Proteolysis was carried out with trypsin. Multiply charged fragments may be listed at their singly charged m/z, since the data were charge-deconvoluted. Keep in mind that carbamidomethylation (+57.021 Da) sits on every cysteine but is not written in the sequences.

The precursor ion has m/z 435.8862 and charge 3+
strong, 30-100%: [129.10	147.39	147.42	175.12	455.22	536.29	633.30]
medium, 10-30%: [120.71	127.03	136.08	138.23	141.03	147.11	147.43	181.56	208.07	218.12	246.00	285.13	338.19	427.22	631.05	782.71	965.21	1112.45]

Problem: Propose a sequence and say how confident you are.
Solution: {"KNPDISDTPYR": "very strong"}

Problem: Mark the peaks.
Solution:
136.08	Y immonium
175.12	y1
218.12	y3++
338.19	y2
455.22	b4
536.29	y4
633.30	y5-H2O